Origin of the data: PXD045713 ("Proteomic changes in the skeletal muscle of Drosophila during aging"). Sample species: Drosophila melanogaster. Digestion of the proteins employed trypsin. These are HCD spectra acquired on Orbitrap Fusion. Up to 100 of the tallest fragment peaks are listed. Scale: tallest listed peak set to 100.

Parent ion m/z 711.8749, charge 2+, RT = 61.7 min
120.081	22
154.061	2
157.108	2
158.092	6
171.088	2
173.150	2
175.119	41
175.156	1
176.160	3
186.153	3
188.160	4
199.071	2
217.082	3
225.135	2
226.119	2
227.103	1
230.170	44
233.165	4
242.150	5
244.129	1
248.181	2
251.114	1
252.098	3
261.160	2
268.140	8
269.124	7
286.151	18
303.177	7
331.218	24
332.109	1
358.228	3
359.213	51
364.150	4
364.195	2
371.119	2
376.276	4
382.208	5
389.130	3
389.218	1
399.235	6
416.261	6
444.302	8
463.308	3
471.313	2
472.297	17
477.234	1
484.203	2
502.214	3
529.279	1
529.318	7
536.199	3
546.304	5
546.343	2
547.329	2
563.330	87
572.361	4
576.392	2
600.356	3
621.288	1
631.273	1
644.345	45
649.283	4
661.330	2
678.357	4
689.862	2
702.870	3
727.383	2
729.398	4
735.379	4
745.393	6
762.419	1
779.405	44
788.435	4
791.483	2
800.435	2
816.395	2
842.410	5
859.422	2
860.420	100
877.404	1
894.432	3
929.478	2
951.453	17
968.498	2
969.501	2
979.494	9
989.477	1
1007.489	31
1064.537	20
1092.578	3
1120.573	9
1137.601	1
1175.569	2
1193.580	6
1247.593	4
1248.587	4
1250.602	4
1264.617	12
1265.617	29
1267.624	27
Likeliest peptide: [TMT6plex]-EIGDTDFLQR
Reliability: 0.99
Monoisotopic mass: 1421.7353 Da | Neutral mass: 1421.735 Da | Order not fixed by the main ion series: none
Peaks accounted for: y(1) +R (175.119) | y(2) +Q (303.177) | y(3) +L (416.261) | y(4) +F (563.330) | y(5) +D (678.357) | y(6) +T (779.405) | y(7) +D (894.432) | y(8) +G (951.453) | y(9) +I (1064.537) | b(1) +[TMT6plex]-E (359.213) | b(2) +I (472.297) | b(3) +G (529.318) | b(4) +D (644.345) | b(5) +T (745.393) | b(6) +D (860.420) | b(7) +F (1007.489) | b(8) +L (1120.573) | y(1)-H2O (157.108) | y(1)-NH3 (158.092) | y(2)-NH3 (286.151) | y(3)-NH3 (399.235) | y(4)-NH3 (546.304) | y(5)-NH3 (661.330) | y(7)-NH3 (877.404) | b(5)-H2O (727.383) | b(6)-H2O (842.410) | b(7)-H2O (989.477) | a(1) (331.218) | a(2) (444.302) | a(7) (979.494) | a(8) (1092.578) | precursor-H2O 2+ (702.870) | internal-DT-H2O (199.071) | internal-DT (217.082) | internal-FL-CO (233.165) | internal-LQ (242.150) | internal-FL (261.160) | internal-DTD (332.109) | internal-TDF (364.150) | internal-GDTD (389.130) | internal-FLQ (389.218) | internal-TDFL (477.234) | immonium F (120.081) | tag ion (230.170)